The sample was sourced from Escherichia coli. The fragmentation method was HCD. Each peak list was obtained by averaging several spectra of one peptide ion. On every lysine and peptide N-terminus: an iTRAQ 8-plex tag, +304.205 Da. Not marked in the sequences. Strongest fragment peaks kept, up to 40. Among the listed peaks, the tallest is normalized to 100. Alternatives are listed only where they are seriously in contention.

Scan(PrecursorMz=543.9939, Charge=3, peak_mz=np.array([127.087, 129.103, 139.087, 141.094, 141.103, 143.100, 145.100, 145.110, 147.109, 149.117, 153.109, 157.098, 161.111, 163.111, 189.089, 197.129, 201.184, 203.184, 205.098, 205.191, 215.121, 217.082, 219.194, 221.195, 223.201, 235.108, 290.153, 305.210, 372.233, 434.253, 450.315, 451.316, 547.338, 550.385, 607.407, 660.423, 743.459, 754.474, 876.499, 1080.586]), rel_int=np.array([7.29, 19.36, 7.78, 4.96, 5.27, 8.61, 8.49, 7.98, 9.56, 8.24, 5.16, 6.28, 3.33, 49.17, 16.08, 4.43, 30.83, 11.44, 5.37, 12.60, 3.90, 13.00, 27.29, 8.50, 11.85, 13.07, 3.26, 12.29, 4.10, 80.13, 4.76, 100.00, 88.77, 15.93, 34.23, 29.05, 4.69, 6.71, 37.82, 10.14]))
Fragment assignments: 129.103 -> GV-CO internal, 157.098 -> GV internal, 189.089 -> TD-CO internal, 205.098 -> FG internal, 217.082 -> TD internal, 305.210 -> tag ion, 434.253 -> b1, 451.316 -> y1, 547.338 -> b2, 550.385 -> y2, 607.407 -> y3, 660.423 -> b3, 743.459 -> b4-H2O, 754.474 -> y4, 876.499 -> b5, 1080.586 -> b7
Likeliest peptide: ELITDFGVK, 99%
Chemical formula: C61[13C]14H124N16[15N]2O21
Calculated mass: 1628.9599 Da
Backbone bonds with an ion: 7 of 8
Protein: Purine nucleoside phosphorylase DeoD-type (deoD, P0ABP8)
Organism: Escherichia coli
Residues whose order the peaks leave open: T4-D5